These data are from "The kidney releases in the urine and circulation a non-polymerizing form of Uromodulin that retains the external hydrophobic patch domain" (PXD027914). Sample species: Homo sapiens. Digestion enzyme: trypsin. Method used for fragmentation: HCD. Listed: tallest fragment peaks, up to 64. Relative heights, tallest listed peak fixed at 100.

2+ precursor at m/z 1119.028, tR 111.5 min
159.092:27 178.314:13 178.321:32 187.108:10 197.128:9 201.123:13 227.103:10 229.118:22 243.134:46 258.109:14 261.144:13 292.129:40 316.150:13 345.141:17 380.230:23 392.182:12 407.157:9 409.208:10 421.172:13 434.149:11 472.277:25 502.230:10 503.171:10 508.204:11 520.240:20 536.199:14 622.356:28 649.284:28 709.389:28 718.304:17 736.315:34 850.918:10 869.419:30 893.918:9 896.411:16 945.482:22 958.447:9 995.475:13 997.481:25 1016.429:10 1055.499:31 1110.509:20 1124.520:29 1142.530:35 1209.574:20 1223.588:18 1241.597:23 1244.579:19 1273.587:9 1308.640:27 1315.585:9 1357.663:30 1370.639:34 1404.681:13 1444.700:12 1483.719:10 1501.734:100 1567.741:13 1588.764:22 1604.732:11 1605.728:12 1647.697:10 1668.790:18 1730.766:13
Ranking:
#1 LDYQESPPGKEISC(cam)WSVEL [99%]
Formula: C99H149N23O34S | Calculated monoisotopic mass: 2236.0358 Da | Explained intensity: 50% | Bonds covered: 11 of 18 | Source protein: Inter-alpha-trypsin inhibitor heavy chain H4 (ITIH4, Q3T052) | Protein's organism: Bos taurus | Measured neutral mass: 2236.041 Da
Annotated peaks:
1501.734	y13
243.134	y2-H2O
736.315	b6
1357.663	b12
649.284	b5
622.356	int PPGKEI
159.092	imm W
380.230	int PPGK
1588.764	y14
229.118	b2
1110.509	p-NH3²⁺
520.240	b4
1244.579	b11
345.141	int QES
718.304	b6-H2O
536.199	int DYQE
201.123	a2
421.172	int YQE
1404.681	y12
316.150	int SVE
261.144	y2
1444.700	b13
1605.728	b14 M+1
392.182	b3
434.149	int SC(cam)W
508.204	int YQES
1604.732	b14
502.230	b4-H2O
1483.719	y13-H2O
407.157	int DYQ